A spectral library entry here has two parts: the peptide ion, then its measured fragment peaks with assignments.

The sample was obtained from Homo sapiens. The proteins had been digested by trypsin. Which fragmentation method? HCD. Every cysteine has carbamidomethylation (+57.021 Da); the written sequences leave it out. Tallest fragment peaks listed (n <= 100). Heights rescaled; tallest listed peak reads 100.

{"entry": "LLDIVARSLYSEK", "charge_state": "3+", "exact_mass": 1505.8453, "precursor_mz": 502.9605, "masses": [102.056, 103.076, 110.072, 120.081, 129.103, 130.087, 133.087, 136.076, 143.119, 147.102, 147.113, 157.134, 171.078, 185.166, 189.089, 199.181, 201.125, 217.083, 227.176, 229.119, 235.109, 240.136, 258.146, 276.156, 328.189, 342.204, 345.180, 363.189, 477.261, 494.271, 526.253, 526.794, 555.327, 574.329, 583.336, 612.351, 631.846, 640.849, 688.382, 697.392, 726.368, 727.449, 755.448, 759.416, 782.400, 803.476, 807.403, 868.532, 890.514, 906.483, 918.511, 936.487, 953.507, 977.540, 987.522, 1005.545, 1019.564, 1031.587, 1034.563, 1035.553, 1052.579, 1106.585, 1134.587, 1152.598, 1247.670], "heights": [5, 1, 3, 9, 18, 18, 8, 15, 2, 1, 27, 2, 3, 2, 1, 59, 23, 2, 12, 13, 1, 3, 9, 6, 2, 10, 2, 11, 4, 1, 5, 16, 2, 2, 31, 1, 5, 100, 2, 42, 2, 3, 6, 2, 2, 2, 1, 1, 5, 3, 10, 3, 9, 2, 2, 8, 4, 3, 2, 3, 9, 6, 10, 2, 4], "ann": ["immonium E", "", "", "", "y1-H2O", "y1-NH3", "", "immonium Y", "", "", "y1", "", "", "", "int. SE-CO", "a2", "int. SL", "int. SE", "b2", "int. LD", "", "", "y2-H2O", "y2", "int. DIV", "b3", "y3-H2O", "y3", "y8²⁺", "", "y4", "y9²⁺", "", "y10-H2O²⁺", "y10²⁺", "", "y11-H2O²⁺", "y11²⁺", "y12-H2O²⁺", "y12²⁺", "y6", "", "", "", "", "", "", "b8", "", "", "", "y8-NH3", "y8", "", "", "", "", "", "y9-H2O", "y9-NH3", "y9", "", "", "", ""]}
Certainty: confident, 99%

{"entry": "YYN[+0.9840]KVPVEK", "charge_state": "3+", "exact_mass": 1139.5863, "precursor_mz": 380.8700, "masses": [84.045, 84.081, 86.097, 88.040, 91.055, 102.055, 104.053, 107.050, 110.071, 115.087, 119.049, 120.081, 129.102, 130.086, 131.118, 132.080, 132.561, 136.076, 147.044, 147.113, 157.133, 158.093, 159.091, 169.134, 170.060, 175.119, 181.097, 185.129, 186.087, 197.113, 197.130, 198.123, 201.124, 209.092, 226.118, 229.119, 232.140, 236.642, 240.134, 242.150, 244.129, 251.101, 258.145, 258.613, 266.160, 276.155, 278.154, 279.095, 285.087, 299.139, 299.169, 303.896, 310.177, 315.203, 325.655, 326.171, 341.709, 343.199, 347.166, 363.865, 375.224, 395.171, 407.195, 407.736, 409.230, 446.260, 472.276, 489.274, 489.769, 520.280, 533.246, 571.342, 576.318, 595.302, 631.312, 647.354, 648.348, 671.254, 699.450, 814.462, 1086.302], "heights": [5, 21, 46, 3, 7, 2, 2, 4, 9, 1, 7, 9, 27, 13, 1, 3, 1, 100, 5, 18, 6, 2, 18, 5, 2, 6, 12, 6, 2, 1, 4, 2, 1, 12, 7, 2, 22, 4, 2, 1, 10, 1, 6, 6, 1, 5, 4, 1, 1, 9, 2, 1, 2, 2, 4, 6, 1, 1, 14, 2, 5, 1, 2, 6, 2, 2, 17, 2, 2, 2, 11, 8, 5, 2, 2, 9, 6, 1, 1, 2, 1], "ann": ["immonium E-H2O", "immonium K-NH3", "", "", "", "immonium E", "", "", "", "", "", "", "y1-H2O", "y1-NH3", "", "", "", "immonium Y", "", "y1", "", "", "", "", "", "", "", "", "", "", "", "", "", "", "", "", "", "y4²⁺", "", "", "", "", "y2-H2O", "", "", "y2", "", "", "", "a2", "", "", "", "", "", "int. PVE", "y6-NH3²⁺", "int. N[+0.9840]KV", "", "", "y3", "", "int. YN[+0.9840]K", "y7²⁺", "", "", "y4", "", "", "", "", "y5", "", "", "", "", "", "", "", "y7", ""]}
Certainty: confident, 99%